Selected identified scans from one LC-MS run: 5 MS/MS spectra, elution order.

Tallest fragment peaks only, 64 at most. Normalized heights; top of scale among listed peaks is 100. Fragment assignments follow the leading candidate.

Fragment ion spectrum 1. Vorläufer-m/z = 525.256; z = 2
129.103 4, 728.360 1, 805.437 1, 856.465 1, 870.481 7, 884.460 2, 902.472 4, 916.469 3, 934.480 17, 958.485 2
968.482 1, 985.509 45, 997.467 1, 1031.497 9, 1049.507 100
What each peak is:
805.437: y6
934.480: y7
728.360: b6
884.460: b7
870.481: y7-CH4SO
916.469: y7-H2O
856.465: a7
1049.507: precursor
Call: DEREVVRM(ox)
Confidence in the match: strong, 90%
Next best: n/a
Measured neutral mass: 1048.497 Da
Order taken from the database: R3-V6

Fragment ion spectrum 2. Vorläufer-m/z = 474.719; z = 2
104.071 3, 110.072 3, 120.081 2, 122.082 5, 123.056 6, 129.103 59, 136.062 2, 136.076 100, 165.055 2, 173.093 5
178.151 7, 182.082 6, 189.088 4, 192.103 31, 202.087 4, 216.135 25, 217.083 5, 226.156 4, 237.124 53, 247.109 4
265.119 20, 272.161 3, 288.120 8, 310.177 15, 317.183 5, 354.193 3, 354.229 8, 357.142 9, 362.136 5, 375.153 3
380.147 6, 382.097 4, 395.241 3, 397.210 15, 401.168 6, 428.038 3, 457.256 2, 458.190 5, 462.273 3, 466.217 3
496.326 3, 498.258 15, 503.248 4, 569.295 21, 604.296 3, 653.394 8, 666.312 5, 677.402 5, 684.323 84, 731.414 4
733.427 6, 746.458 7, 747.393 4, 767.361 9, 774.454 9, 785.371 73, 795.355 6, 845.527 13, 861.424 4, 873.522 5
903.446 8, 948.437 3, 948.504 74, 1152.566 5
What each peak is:
182.082: y1
310.177: y2
397.210: y3
498.258: y4
569.295: y5
684.323: y6
785.371: y7
265.119: b2
380.147: b3
767.361: b7
666.312: y6-H2O
247.109: b2-H2O
362.136: b3-H2O
237.124: a2
948.437: precursor
173.093: AT internal
189.088: TS internal
216.135: SK internal
217.083: TD internal
288.120: TDA internal
317.183: TSK internal
375.153: DATS internal
136.076: imm(Y)
Call: YTDATSKY
Confidence in the match: very strong, 99%
Next best: n/a
Measured neutral mass: 947.423 Da
Order taken from the database: none

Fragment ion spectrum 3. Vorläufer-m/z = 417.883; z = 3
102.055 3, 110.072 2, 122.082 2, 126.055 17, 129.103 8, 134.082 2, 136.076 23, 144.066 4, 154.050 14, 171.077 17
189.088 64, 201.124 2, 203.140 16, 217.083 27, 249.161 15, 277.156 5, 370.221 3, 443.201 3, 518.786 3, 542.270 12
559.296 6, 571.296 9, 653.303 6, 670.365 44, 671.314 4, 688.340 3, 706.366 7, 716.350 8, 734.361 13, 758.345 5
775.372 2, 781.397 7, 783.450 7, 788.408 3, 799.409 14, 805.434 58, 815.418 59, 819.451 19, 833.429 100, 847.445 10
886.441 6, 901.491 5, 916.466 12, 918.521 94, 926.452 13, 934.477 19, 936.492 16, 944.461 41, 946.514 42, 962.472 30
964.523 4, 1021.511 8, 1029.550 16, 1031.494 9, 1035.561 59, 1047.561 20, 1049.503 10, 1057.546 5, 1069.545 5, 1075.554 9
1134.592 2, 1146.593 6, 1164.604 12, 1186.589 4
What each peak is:
203.140: y2
936.492: y8
1035.561: y9
1164.604: y10
217.083: b2
758.345: b7
886.441: b8
1049.503: b9
1146.593: y10-H2O
1031.494: b9-H2O
189.088: a2
1021.511: a9
370.221: VNR internal
443.201: NRGD internal
102.055: imm(E)
136.076: imm(Y)
Call: SEVNRGDKYIA
Confidence in the match: very strong, 99%
Next best: n/a
Measured neutral mass: 1250.627 Da
Order taken from the database: N4-D7, I10-A11

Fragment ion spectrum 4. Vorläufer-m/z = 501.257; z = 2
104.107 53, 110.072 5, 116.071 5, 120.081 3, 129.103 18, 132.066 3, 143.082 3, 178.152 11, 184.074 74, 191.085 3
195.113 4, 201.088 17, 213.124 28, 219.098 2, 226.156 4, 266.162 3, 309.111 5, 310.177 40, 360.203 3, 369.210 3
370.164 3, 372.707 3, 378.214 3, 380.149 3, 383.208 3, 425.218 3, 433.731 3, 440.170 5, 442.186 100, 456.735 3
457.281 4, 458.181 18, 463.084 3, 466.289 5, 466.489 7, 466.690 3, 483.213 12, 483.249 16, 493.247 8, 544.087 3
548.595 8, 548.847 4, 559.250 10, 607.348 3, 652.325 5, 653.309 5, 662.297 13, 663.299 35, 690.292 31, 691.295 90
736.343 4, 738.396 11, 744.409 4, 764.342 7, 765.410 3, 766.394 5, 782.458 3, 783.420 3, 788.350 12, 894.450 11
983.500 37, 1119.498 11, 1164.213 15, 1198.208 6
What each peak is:
219.098: y2
607.348: y5
744.409: y6
372.707: y6 2+
783.420: b6
456.735: b7 2+
201.088: y2-H2O
652.325: b5-H2O
653.309: b5-NH3
765.410: b6-H2O
766.394: b6-NH3
383.208: b6-H2O 2+
894.450: b7-H2O
110.072: imm(H)
120.081: imm(F)
Call: QEHKFIEA
Confidence in the match: strong, 90%
Next best: n/a
Measured neutral mass: 1000.499 Da
Order taken from the database: Q1-E2, K4-I6

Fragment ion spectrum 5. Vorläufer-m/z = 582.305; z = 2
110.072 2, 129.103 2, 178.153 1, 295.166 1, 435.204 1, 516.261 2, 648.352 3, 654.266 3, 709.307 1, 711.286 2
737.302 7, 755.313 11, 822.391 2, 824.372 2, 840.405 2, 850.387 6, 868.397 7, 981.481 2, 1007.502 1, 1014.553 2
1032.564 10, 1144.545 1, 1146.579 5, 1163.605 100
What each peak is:
648.352: y5
1007.502: y8
516.261: b4
1014.553: b8
1163.605: precursor
Call: RMIDIQTRM
Confidence in the match: strong, 90%
Next best: n/a
Measured neutral mass: 1162.595 Da
Order taken from the database: M2-D4, I5-R8
Another precursor seems to contribute: HSEYHTLLY (2+), giving y2 295.166, b5 654.266, b6 755.313, b7 868.397, b8 981.481

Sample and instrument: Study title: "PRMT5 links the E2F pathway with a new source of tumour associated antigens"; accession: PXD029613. Sample species: Homo sapiens. Immunopeptidomics of HLA class I peptides from HCT116 colon cancer cells treated with the PRMT5 inhibitor T1-44 or DMSO vehicle. The aim is to find retained-intron-derived peptides presented on MHC class I after PRMT5 inhibition. Conditions of this sample: strain: HCT116; material: colon cancer cells. The peptides were analyzed without enzymatic digestion. Data acquired on Orbitrap Fusion Lumos.